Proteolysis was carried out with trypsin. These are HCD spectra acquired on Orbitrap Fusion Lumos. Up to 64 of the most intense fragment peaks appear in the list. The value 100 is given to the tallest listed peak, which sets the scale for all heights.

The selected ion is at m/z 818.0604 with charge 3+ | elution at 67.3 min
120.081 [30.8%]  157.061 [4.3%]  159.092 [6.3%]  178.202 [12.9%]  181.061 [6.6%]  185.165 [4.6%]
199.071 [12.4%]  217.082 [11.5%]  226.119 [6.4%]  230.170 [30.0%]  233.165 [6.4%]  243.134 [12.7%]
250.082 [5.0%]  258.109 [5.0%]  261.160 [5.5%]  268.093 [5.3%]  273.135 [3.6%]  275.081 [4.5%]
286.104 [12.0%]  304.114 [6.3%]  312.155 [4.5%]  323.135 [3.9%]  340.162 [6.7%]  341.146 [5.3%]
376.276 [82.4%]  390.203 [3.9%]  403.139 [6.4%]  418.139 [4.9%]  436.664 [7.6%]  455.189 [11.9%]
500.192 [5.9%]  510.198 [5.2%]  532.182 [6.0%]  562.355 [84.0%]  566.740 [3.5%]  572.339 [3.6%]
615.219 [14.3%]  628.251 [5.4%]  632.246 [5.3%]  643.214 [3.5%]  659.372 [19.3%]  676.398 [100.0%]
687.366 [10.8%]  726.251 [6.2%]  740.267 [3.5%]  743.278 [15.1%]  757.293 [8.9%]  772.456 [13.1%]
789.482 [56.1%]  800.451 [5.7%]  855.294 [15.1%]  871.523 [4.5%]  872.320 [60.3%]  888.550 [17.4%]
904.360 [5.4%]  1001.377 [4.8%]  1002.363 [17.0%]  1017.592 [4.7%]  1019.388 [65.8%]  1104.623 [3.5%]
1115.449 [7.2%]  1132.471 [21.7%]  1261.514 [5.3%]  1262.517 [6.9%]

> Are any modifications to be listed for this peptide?
Yes, list carbamidomethylation on C5 and a TMT 6/10/11-plex tag on K18.

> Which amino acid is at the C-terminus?
Lysine (K)

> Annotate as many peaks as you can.
676.398 = y3, 562.355 = y2, 376.276 = y1, 1019.388 = b8, 872.320 = b7, 789.482 = y4, 120.081 = F immonium, 230.170 = whole tag, 1132.471 = b9, 659.372 = y3-NH3, 888.550 = y5, 1002.363 = b8-NH3, 855.294 = b7-NH3, 743.278 = b6, 615.219 = b5, 772.456 = y4-NH3, 243.134 = int. LE, 199.071 = int. ES-H2O, 286.104 = int. ESS-H2O, 455.189 = b4, 217.082 = int. ES, 757.293 = int. PQNC(cam)QE, 1115.449 = b9-NH3, 1262.517 = b10 isotope, 340.162 = int. PQN, 233.165 = int. FL-CO, 403.139 = int. QNC(cam), 226.119 = int. PQ, 304.114 = int. ESS, 159.092 = W immonium, 726.251 = b6-NH3, 532.182 = int. NC(cam)QE, 500.192 = int. PQNC(cam), 261.160 = int. FL, 628.251 = int. PQNC(cam)Q, 1261.514 = b10, 341.146 = b3, 258.109 = int. QE, 418.139 = int. C(cam)QE, 1001.377 = b8-H2O, 1017.592 = y6, 275.081 = int. NC(cam), 871.523 = y5-NH3, 390.203 = int. EFL, 323.135 = b3-H2O, 1104.623 = y7

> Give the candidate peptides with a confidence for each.
- DPQNC(cam)QEFLESSEVINWK(tmt) | 0.99

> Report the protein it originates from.
Glycine N-acyltransferase (Glyat, Q91XE0), residues 82 to 99.